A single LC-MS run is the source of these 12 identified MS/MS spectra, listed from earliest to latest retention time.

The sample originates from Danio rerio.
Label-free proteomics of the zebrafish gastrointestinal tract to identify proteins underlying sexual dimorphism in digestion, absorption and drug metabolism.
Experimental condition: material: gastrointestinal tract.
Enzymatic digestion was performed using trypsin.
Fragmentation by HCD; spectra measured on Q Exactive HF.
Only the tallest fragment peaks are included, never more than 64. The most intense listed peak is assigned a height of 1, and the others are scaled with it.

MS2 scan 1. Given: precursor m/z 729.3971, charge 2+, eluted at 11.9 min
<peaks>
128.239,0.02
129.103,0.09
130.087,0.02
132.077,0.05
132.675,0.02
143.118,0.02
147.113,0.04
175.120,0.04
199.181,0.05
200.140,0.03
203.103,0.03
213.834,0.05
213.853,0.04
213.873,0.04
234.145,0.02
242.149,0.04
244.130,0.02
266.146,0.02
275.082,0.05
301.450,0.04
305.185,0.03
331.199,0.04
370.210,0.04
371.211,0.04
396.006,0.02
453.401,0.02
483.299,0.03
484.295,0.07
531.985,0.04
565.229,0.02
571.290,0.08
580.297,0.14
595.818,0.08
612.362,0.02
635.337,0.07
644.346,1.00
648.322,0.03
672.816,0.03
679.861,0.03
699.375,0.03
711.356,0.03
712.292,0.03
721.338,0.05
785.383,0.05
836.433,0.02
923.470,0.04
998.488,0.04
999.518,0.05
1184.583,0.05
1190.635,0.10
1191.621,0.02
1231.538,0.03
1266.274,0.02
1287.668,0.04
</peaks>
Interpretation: VAPPGLSHSPRPDK
Confidence in the match: very strong
Close rivals: none in contention
PTMs: none
Chemical formula: C64H104N20O19
Theoretical neutral mass: 1456.7787 Da
Mass error: +0.7 ppm
Cleavages seen: 7 of 13
Residues the ladder does not order: P4-L6, S9-D13
Fragment ions: 147.113 y1+, 699.375 y6+, 836.433 y7+, 923.470 y8+, 1190.635 y11+, 595.818 y11++, 1287.668 y12+, 644.346 y12++, 679.861 y13++, 129.103 y1-H2O+, 130.087 y1-NH3+, 244.130 y2-H2O+, 635.337 y12-H2O++, 371.211 b8-H2O++, 143.118 a2+
Probable co-eluting peptide: NC(+57.02)GQTIHDEVASK/2 at m/z 729.84, with 234.145 y2+, 275.082 b2+, 305.185 y3+, 648.322 y6+, 785.383 y7+, 999.518 y9+, 1184.583 y11+

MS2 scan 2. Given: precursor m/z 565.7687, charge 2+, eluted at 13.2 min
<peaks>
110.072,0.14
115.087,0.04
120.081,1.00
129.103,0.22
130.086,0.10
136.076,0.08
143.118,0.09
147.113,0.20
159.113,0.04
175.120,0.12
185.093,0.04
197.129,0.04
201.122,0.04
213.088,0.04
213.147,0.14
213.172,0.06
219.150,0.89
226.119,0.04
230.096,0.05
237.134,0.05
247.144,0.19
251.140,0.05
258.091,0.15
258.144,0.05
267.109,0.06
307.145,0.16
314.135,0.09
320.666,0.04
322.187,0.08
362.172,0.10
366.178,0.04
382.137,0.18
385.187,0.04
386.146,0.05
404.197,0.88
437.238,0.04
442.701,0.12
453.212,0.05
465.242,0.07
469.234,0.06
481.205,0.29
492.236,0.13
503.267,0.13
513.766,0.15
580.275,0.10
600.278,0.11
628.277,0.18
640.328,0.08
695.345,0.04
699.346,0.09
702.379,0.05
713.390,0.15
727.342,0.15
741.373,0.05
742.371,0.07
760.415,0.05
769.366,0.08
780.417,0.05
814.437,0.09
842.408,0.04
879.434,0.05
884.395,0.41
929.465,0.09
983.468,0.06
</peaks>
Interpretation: FVDEHVPC(+57.02)K
Confidence in the match: very strong
Close rivals: none in contention
PTMs: carbamidomethylation on C8
Chemical formula: C50H75N13O15S
Theoretical neutral mass: 1129.5226 Da
Mass error: +0.2 ppm
Cleavages seen: 8 of 8
Residues the ladder does not order: none
Fragment ions: 147.113 y1+, 307.145 y2+, 404.197 y3+, 503.267 y4+, 640.328 y5+, 320.666 y5++, 769.366 y6+, 385.187 y6++, 884.395 y7+, 442.701 y7++, 983.468 y8+, 492.236 y8++, 247.144 b2+, 362.172 b3+, 628.277 b5+, 727.342 b6+, 129.103 y1-H2O+, 130.086 y1-NH3+, 219.150 a2+, 600.278 a5+, 699.346 a6+, 197.129 int(VP), 230.096 int(PC(+57.02)-CO), 237.134 int(HV), 258.091 int(PC(+57.02)), 267.109 int(EH), 366.178 int(EHV), 382.137 int(DEH), 481.205 int(VDEH), 110.072 immonium H, 120.081 immonium F

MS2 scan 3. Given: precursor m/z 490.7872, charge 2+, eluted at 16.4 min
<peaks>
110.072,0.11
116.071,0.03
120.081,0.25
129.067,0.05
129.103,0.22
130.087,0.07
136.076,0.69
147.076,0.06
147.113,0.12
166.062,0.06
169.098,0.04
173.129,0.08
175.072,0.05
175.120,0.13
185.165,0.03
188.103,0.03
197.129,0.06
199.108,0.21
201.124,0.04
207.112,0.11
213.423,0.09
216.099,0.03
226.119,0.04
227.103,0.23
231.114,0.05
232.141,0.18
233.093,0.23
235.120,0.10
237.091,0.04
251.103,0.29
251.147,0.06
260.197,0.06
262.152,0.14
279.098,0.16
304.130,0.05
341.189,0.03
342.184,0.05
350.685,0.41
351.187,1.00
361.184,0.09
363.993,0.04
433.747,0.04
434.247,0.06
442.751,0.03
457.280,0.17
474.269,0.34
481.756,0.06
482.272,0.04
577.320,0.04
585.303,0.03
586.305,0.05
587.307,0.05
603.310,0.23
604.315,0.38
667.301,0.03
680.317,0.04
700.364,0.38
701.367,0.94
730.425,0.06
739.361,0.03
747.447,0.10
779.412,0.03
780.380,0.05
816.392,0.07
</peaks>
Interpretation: LHFHSLVK
Confidence in the match: strong
Close rivals: none in contention
PTMs: none
Chemical formula: C47H73N13O10
Theoretical neutral mass: 979.5603 Da
Mass error: -0.5 ppm
Cleavages seen: 3 of 7
Residues the ladder does not order: F3-V7
Fragment ions: 147.113 y1+, 730.425 y6+, 434.247 y7++, 251.147 b2+, 129.103 y1-H2O+, 130.087 y1-NH3+, 482.272 precursor-NH3++, 110.072 immonium H, 120.081 immonium F
Probable co-eluting peptide: YDPELEGR/2 at m/z 489.73, with 175.120 y1+, 232.141 y2+, 279.098 b2+, 361.184 y3+, 474.269 y4+, 603.310 y5+, 700.364 y6+

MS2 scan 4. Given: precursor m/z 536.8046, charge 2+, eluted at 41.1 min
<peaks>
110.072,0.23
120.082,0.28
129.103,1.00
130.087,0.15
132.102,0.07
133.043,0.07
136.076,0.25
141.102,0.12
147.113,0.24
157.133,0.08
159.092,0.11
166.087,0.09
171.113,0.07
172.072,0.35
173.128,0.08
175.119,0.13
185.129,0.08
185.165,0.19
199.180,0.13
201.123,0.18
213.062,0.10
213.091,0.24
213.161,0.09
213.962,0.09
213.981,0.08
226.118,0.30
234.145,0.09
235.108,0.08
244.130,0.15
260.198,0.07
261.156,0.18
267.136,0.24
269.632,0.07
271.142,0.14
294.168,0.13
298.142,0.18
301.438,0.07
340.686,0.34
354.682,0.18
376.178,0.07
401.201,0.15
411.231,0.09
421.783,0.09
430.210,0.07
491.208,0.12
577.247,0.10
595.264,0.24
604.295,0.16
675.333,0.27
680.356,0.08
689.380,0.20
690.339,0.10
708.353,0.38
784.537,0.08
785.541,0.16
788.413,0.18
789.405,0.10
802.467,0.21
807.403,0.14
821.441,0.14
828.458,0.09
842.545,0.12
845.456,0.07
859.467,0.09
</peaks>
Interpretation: GNVLEQVVSK
Confidence in the match: strong
Close rivals: none in contention
PTMs: none
Chemical formula: C46H81N13O16
Theoretical neutral mass: 1071.5924 Da
Mass error: +2.1 ppm
Cleavages seen: 5 of 9
Residues the ladder does not order: G1-N2, E5-V8
Fragment ions: 147.113 y1+, 234.145 y2+, 689.380 y6+, 802.467 y7+, 172.072 b2+, 271.142 b3+, 129.103 y1-H2O+, 130.087 y1-NH3+
Probable co-eluting peptide: RHPM(+15.99)GLIIALDDNK/3 at m/z 536.96, with 261.156 y2+, 294.168 b2+, 491.208 y4+, 604.295 y5+, 675.333 y6+, 788.413 y7+

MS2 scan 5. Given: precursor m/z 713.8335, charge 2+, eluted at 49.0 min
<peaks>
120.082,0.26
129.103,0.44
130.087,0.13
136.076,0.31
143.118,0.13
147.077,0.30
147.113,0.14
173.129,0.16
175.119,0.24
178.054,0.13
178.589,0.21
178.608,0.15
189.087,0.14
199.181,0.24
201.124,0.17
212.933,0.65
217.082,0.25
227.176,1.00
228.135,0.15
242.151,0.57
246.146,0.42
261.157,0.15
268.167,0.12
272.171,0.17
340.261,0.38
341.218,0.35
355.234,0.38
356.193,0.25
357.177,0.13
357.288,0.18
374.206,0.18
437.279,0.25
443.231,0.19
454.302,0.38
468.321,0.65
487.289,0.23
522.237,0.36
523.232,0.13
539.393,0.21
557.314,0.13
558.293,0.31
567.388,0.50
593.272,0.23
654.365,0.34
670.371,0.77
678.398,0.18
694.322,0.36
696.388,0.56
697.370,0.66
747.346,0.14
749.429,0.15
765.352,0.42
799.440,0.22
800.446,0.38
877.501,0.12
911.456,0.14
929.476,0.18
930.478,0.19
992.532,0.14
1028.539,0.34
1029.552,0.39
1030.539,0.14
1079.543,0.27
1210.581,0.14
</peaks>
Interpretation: SEMSDQAVQYLR
Confidence in the match: strong
Close rivals: none in contention
PTMs: none
Chemical formula: C59H95N17O22S
Theoretical neutral mass: 1425.6558 Da
Mass error: -2.4 ppm
Cleavages seen: 7 of 11
Residues the ladder does not order: S1-E2, V8-L11
Fragment ions: 175.119 y1+, 678.398 y5+, 749.429 y6+, 877.501 y7+, 992.532 y8+, 1079.543 y9+, 1210.581 y10+, 217.082 b2+, 189.087 a2+, 136.076 immonium Y

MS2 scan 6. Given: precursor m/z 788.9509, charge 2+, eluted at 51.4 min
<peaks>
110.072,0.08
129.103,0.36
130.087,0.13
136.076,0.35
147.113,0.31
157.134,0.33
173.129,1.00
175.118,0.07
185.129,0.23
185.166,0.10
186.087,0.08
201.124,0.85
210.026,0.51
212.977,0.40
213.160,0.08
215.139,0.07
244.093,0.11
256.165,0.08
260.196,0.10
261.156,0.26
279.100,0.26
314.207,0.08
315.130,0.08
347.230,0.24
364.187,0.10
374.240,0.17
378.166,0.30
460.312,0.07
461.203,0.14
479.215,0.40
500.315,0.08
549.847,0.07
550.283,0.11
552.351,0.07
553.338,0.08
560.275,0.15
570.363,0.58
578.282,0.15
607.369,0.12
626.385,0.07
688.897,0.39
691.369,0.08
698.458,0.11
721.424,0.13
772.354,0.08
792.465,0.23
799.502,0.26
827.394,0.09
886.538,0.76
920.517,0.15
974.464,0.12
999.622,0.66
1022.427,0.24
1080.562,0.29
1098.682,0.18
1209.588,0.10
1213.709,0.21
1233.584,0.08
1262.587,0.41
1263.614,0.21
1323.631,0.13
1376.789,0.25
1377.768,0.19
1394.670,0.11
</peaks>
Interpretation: TVYDVLSTKPVLNK
Confidence in the match: very strong
Close rivals: none in contention
PTMs: none
Chemical formula: C72H121N17O22
Theoretical neutral mass: 1575.8872 Da
Mass error: +0.0 ppm
Cleavages seen: 11 of 13
Residues the ladder does not order: T1-V2, P10-V11
Fragment ions: 147.113 y1+, 261.156 y2+, 374.240 y3+, 570.363 y5+, 698.458 y6+, 799.502 y7+, 886.538 y8+, 999.622 y9+, 500.315 y9++, 1098.682 y10+, 549.847 y10++, 1213.709 y11+, 607.369 y11++, 1376.789 y12+, 688.897 y12++, 201.124 b2+, 364.187 b3+, 479.215 b4+, 578.282 b5+, 691.369 b6+, 129.103 y1-H2O+, 130.087 y1-NH3+, 553.338 y5-NH3+, 461.203 b4-H2O+, 560.275 b5-H2O+, 173.129 a2+, 185.166 int(VL-CO), 213.160 int(VL), 279.100 int(YD), 378.166 int(VYD), 136.076 immonium Y
Probable co-eluting peptide: AIANEC(+57.02)QANFISIK/2 at m/z 789.90, with 185.129 b2+, 256.165 b3+, 260.196 y2+, 347.230 y3+, 460.312 y4+, 721.424 y6+, 792.465 y7+, 920.517 y8+, 1323.631 y11+, 1394.670 y12+

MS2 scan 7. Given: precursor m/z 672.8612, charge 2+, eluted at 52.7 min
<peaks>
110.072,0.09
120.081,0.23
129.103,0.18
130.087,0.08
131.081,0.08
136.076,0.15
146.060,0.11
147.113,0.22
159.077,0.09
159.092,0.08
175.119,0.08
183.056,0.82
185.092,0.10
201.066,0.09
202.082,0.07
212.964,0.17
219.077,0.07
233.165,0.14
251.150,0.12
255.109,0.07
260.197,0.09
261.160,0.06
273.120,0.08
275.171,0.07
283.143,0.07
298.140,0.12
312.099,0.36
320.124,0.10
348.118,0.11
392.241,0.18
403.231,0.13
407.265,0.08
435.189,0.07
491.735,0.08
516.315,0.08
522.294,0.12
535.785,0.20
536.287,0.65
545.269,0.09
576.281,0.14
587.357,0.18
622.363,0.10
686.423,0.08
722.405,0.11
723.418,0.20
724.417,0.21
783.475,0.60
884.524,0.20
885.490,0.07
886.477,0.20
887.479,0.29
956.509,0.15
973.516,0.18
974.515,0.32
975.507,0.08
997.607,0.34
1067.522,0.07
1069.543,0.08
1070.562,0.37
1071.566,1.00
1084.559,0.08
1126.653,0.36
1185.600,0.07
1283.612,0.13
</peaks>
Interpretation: LFQDLLTHTEK
Confidence in the match: strong
Close rivals: none in contention
PTMs: none
Chemical formula: C61H97N15O19
Theoretical neutral mass: 1343.7085 Da
Mass error: -0.5 ppm
Cleavages seen: 3 of 10
Residues the ladder does not order: L1-F2, D4-E10
Fragment ions: 147.113 y1+, 956.509 y8+, 1084.559 y9+, 261.160 b2+, 129.103 y1-H2O+, 130.087 y1-NH3+, 1067.522 y9-NH3+, 233.165 a2+, 110.072 immonium H, 120.081 immonium F
Probable co-eluting peptide: ASNPSYTVDFIK/2 at m/z 671.34, with 159.077 b2+, 260.197 y2+, 273.120 b3+, 407.265 y3+, 522.294 y4+, 722.405 y6+

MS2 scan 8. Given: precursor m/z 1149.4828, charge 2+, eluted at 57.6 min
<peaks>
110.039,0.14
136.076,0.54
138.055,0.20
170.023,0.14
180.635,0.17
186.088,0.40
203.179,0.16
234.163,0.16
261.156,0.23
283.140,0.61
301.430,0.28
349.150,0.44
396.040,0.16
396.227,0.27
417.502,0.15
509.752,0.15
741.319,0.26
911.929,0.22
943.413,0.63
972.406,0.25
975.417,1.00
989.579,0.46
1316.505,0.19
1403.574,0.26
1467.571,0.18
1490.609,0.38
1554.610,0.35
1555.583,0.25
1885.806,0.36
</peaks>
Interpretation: NAYPGQISSNM(+15.99)FC(+57.02)AGFM(+15.99)EGGK
Confidence in the match: strong
Close rivals: none in contention
PTMs: oxidation on M11, carbamidomethylation on C13 and oxidation on M17
Chemical formula: C97H144N26O33S3
Theoretical neutral mass: 2296.9551 Da
Mass error: -1.8 ppm
Cleavages seen: 7 of 20
Residues the ladder does not order: N1-A2, P4-I7, S9-F12, C13-A14, G15-E18, G19-K21
Fragment ions: 261.156 y3+, 741.319 y7+, 972.406 y9+, 1467.571 y13+, 1554.610 y14+, 975.417 y18++, 186.088 b2+, 349.150 b3+, 1403.574 y13-CH4SO+, 1490.609 y14-CH4SO+, 943.413 y18-CH4SO++, 283.140 int(PGQ), 396.227 int(PGQI), 136.076 immonium Y

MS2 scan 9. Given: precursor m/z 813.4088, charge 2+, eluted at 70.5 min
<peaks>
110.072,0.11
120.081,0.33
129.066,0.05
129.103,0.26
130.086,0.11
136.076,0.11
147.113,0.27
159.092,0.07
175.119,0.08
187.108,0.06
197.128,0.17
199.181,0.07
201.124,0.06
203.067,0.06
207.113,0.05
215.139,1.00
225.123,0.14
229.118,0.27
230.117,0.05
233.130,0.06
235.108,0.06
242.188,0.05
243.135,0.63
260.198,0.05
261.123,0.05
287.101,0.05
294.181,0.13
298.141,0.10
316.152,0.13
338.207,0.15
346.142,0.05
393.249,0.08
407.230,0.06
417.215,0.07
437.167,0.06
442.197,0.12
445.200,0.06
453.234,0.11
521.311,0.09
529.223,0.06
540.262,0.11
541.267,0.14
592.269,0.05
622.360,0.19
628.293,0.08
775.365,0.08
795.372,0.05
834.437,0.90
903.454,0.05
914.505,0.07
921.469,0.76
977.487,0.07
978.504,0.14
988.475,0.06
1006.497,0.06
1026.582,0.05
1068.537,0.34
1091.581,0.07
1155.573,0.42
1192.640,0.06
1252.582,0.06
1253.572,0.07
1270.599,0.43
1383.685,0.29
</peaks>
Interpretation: EILDSFSPDTQVFK
Confidence in the match: very strong
Close rivals: none in contention
PTMs: none
Chemical formula: C74H112N16O25
Theoretical neutral mass: 1624.7985 Da
Mass error: +2.8 ppm
Cleavages seen: 11 of 13
Residues the ladder does not order: E1-I2, P8-D9
Fragment ions: 147.113 y1+, 294.181 y2+, 393.249 y3+, 521.311 y4+, 622.360 y5+, 834.437 y7+, 921.469 y8+, 1068.537 y9+, 1155.573 y10+, 1270.599 y11+, 1383.685 y12+, 243.135 b2+, 129.103 y1-H2O+, 130.086 y1-NH3+, 903.454 y8-H2O+, 1252.582 y11-H2O+, 1253.572 y11-NH3+, 225.123 b2-H2O+, 338.207 b3-H2O+, 453.234 b4-H2O+, 540.262 b5-H2O+, 215.139 a2+, 201.124 int(LD-CO), 203.067 int(DS), 207.113 int(SF-CO), 229.118 int(LD), 235.108 int(SF), 298.141 int(LDS-H2O), 316.152 int(LDS), 437.167 int(DSFS), 442.197 int(PDTQ), 541.267 int(PDTQV), 120.081 immonium F

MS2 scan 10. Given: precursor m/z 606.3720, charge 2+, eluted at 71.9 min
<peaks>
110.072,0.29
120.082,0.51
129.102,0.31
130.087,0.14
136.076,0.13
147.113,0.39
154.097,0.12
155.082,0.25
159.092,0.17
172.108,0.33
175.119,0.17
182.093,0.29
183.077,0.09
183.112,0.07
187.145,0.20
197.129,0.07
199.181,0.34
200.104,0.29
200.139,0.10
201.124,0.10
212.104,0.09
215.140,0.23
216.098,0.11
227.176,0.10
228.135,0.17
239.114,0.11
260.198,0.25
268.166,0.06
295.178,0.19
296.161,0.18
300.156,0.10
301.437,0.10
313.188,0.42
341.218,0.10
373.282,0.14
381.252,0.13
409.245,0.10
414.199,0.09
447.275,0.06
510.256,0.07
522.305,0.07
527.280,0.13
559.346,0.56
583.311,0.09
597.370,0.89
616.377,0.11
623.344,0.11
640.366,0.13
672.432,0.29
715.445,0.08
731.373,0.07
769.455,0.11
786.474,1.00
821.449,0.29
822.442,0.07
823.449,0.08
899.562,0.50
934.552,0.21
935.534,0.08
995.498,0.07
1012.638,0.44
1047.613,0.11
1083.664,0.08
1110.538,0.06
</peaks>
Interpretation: QALINIGEILK
Confidence in the match: very strong
Close rivals: none in contention
PTMs: none
Chemical formula: C55H98N14O16
Theoretical neutral mass: 1210.7285 Da
Mass error: +0.8 ppm
Cleavages seen: 8 of 10
Residues the ladder does not order: Q1-A2, G7-E8
Fragment ions: 147.113 y1+, 260.198 y2+, 373.282 y3+, 559.346 y5+, 672.432 y6+, 786.474 y7+, 899.562 y8+, 1012.638 y9+, 200.104 b2+, 313.188 b3+, 129.102 y1-H2O+, 130.087 y1-NH3+, 769.455 y7-NH3+, 182.093 b2-H2O+, 183.077 b2-NH3+, 295.178 b3-H2O+, 296.161 b3-NH3+, 409.245 b4-NH3+, 522.305 b5-H2O+, 821.449 b8-H2O+, 822.442 b8-NH3+, 1047.613 b10-H2O+, 172.108 a2+, 597.370 precursor-H2O++, 199.181 int(LI-CO), 200.139 int(IN-CO), 227.176 int(LI), 228.135 int(IN), 300.156 int(IGE), 341.218 int(LIN), 414.199 int(NIGE)

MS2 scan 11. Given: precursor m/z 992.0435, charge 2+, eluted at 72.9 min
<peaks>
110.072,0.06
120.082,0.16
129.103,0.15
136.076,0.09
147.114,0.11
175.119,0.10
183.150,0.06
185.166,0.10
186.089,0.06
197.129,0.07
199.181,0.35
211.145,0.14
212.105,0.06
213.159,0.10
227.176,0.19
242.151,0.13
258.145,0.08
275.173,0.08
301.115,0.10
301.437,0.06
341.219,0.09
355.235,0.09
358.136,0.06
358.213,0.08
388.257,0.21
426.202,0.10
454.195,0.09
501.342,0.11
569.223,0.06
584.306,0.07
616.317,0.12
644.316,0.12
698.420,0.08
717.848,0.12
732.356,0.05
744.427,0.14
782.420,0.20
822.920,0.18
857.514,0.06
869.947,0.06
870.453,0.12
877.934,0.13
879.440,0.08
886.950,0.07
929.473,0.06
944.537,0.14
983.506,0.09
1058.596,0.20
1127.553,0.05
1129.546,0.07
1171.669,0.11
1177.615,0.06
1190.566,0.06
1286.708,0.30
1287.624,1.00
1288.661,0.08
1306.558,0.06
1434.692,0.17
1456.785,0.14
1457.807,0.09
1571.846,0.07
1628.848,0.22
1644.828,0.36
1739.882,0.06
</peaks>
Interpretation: IIQGDGIDLNSINEILQK
Confidence in the match: very strong
Close rivals: none in contention
PTMs: none
Chemical formula: C86H147N23O30
Theoretical neutral mass: 1982.0684 Da
Mass error: +2.0 ppm
Cleavages seen: 15 of 17
Residues the ladder does not order: N13-E14
Fragment ions: 147.114 y1+, 275.173 y2+, 388.257 y3+, 501.342 y4+, 744.427 y6+, 857.514 y7+, 944.537 y8+, 1058.596 y9+, 1171.669 y10+, 1286.708 y11+, 1456.785 y13+, 1571.846 y14+, 1628.848 y15+, 227.176 b2+, 355.235 b3+, 584.306 b6+, 129.103 y1-H2O+, 258.145 y2-NH3+, 1739.882 y16-NH3+, 869.947 y16-H2O++, 870.453 y16-NH3++, 199.181 a2+, 301.115 int(QGD), 358.136 int(QGDG)

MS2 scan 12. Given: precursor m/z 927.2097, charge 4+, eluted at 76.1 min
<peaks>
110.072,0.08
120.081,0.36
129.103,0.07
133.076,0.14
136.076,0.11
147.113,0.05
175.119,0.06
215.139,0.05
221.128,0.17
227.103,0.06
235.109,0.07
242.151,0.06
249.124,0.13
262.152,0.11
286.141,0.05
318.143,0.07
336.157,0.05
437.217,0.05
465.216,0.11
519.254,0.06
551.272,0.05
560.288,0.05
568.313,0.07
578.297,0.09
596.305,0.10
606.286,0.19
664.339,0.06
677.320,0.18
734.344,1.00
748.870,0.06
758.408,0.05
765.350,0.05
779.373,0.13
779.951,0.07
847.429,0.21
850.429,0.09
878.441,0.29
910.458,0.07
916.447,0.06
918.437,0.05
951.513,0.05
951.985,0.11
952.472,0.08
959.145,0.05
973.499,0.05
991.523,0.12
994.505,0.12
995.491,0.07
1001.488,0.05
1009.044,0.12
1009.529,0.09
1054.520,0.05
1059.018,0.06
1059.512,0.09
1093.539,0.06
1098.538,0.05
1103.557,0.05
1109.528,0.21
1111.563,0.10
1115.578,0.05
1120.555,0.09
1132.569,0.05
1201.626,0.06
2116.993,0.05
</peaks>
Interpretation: TFSFLPEYLSSSLNLYHADLQAVDFIGASEQSR
Confidence in the match: strong
Close rivals: none in contention
PTMs: none
Chemical formula: C168H249N41O54
Theoretical neutral mass: 3704.7999 Da
Mass error: +2.7 ppm
Cleavages seen: 13 of 32
Residues the ladder does not order: T1-F2, F4-L5, P6-D19, L20-V23, E30-Q31
Fragment ions: 175.119 y1+, 262.152 y2+, 519.254 y4+, 606.286 y5+, 677.320 y6+, 734.344 y7+, 847.429 y8+, 994.505 y9+, 1109.528 y10+, 249.124 b2+, 336.157 b3+, 596.305 b5+, 1093.539 b19++, 318.143 b3-H2O+, 465.216 b4-H2O+, 578.297 b5-H2O+, 221.128 a2+, 568.313 a5+, 227.103 int(PE), 235.109 int(FS), 242.151 int(LQ), 286.141 int(AVD), 437.217 int(HADL), 110.072 immonium H, 120.081 immonium F, 136.076 immonium Y